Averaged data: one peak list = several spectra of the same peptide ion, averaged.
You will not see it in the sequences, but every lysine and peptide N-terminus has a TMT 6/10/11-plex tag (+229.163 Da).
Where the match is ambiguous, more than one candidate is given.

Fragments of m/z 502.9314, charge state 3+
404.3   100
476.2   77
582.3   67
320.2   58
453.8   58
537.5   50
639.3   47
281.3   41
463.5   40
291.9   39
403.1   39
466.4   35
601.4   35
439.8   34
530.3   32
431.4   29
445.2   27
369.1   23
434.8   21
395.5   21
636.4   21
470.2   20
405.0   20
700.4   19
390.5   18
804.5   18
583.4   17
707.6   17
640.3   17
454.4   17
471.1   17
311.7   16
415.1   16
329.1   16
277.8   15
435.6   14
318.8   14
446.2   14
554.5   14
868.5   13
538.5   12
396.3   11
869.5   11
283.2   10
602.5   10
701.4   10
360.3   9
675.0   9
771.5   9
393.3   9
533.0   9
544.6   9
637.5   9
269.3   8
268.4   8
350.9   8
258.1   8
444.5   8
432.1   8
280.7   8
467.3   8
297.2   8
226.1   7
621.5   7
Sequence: TNHGPAVAHAM[Oxidation]R
Confidence: 0.99
Could also be: none in contention
PTMs: oxidation on M11; Intensity explained: 45%; Backbone bonds with an ion: 7 of 11; Order not shown by the fragments: T1-N2, H9-R12
Peaks accounted for:
m/z 291.9: b3++
m/z 320.2: b4++
m/z 350.9: y6++
m/z 404.3: b6++
m/z 434.8: y8++
m/z 445.2: b2
m/z 453.8: b7++
m/z 463.5: y9++
m/z 530.3: y4
m/z 582.3: b3
m/z 583.4: b3 M+1
m/z 601.4: y5
m/z 602.5: y5 M+1
m/z 621.5: b4-H2O
m/z 639.3: b4
m/z 640.3: b4 M+1
m/z 700.4: y6
m/z 701.4: y6 M+1
m/z 771.5: y7
m/z 868.5: y8

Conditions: Organism of origin: Zea mays. Fragmentation was done with CID. Fragment masses are of low resolution, good to about 0.5 m/z.